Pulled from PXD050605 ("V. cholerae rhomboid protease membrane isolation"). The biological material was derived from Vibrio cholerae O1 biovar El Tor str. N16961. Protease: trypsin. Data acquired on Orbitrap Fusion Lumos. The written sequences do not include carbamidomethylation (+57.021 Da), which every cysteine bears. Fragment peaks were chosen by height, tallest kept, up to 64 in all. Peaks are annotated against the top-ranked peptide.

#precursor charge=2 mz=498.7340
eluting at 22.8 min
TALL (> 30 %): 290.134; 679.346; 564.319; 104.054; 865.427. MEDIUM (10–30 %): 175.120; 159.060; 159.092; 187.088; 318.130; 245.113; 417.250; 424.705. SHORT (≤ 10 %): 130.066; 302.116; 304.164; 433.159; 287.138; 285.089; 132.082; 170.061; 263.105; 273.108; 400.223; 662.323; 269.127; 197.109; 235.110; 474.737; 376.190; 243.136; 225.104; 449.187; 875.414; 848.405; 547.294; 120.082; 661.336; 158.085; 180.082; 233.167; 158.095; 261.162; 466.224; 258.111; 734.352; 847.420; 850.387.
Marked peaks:
290.134  a(2)
679.346  y(5)
564.319  y(4)
104.054  imm. M
865.427  y(6)
175.120  y(1)
159.092  imm. W
318.130  b(2)
417.250  y(3)
424.705  y(6)-NH3^2
302.116  internal WD
304.164  y(2)
433.159  b(3)
287.138  y(2)-NH3
263.105  internal DF
400.223  y(3)-NH3
662.323  y(5)-NH3
235.110  internal DF-CO
376.190  internal DFL
243.136  internal LE
449.187  internal WDF
848.405  y(6)-NH3
547.294  y(4)-NH3
120.082  imm. F
661.336  y(5)-H2O
233.167  internal FL-CO
158.095  y(1)-NH3
261.162  internal FL
847.420  y(6)-H2O
Candidates, best first:
#1 MWDFLER - 99%
Elemental formula: C46H65N11O12S; Calculated monoisotopic mass: 995.4535 Da; Mass error: -0.0 ppm; Bond coverage: 6 of 6; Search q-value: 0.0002; Protein match: Large ribosomal subunit protein uL5 (rplE, Q9KNZ6); Residues whose order the peaks leave open: none